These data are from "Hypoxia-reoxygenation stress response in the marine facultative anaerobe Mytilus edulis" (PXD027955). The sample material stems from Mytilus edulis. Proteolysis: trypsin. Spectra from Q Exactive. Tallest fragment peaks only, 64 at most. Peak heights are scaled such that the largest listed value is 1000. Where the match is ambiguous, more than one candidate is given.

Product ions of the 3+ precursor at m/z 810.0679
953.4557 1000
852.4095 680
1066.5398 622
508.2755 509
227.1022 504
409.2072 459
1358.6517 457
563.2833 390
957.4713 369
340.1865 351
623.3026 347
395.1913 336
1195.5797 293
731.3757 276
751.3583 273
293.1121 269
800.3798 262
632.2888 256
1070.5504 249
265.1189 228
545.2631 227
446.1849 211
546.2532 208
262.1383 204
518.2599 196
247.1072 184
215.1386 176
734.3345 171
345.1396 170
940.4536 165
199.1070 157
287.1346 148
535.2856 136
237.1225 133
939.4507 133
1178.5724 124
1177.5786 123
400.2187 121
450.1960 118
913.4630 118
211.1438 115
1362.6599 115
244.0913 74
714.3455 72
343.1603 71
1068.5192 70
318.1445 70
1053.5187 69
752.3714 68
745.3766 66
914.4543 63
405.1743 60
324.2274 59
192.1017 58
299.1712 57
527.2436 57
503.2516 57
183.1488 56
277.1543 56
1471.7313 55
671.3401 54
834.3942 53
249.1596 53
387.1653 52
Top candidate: YTANLPAPEIYEITTQDVFDK
Conf.: 0.99
Next best: nothing close
Modified residues: none
Chemical formula: C111H166N24O37
Matched intensity: 92%
Cleavages seen: 15 of 20
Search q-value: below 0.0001
Order not fixed by the main ion series: Y1-T2, A3-N4, P6-A7, P8-E9, D20-K21
Interpreted peaks:
  953.46 y8
  852.41 y7
  1066.54 y9
  508.28 y4
  227.10 internal-PE
  409.21 y3
  1358.65 y11
  563.28 b5
  957.47 b9
  340.19 internal-PEI
  623.30 y5
  395.19 internal-PAPE
  1195.58 y10
  731.38 b7
  751.36 y6
  293.11 internal-YE
  632.29 internal-PEIYE
  1070.55 b10
  265.12 b2
  545.26 b5-H2O
  446.18 internal-TTQD
  546.25 b5-NH3
  262.14 y2
  247.11 b2-H2O
  215.14 internal-IT
  734.33 y6-NH3
  345.14 internal-TQD
  940.45 b9-NH3
  199.11 internal-PE-CO
  287.13 internal-TAN
  535.29 a5
  237.12 a2
  939.45 b9-H2O
  1178.57 y10-NH3
  1177.58 y10-H2O
  400.22 internal-TANL
  450.20 b4
  211.14 internal-LP
  1362.66 b12
  244.09 internal-QD
  714.35 b7-NH3
  343.16 internal-QDV
  318.14 b3-H2O
  1053.52 b10-NH3
  745.38 internal-PEIYEI
  299.17 internal-ANL
  503.25 internal-PEIY
  183.15 internal-LP-CO
  277.15 internal-IY
  1471.73 y12
  671.34 internal-PAPEIY
  834.39 y7-H2O
  249.16 internal-IY-CO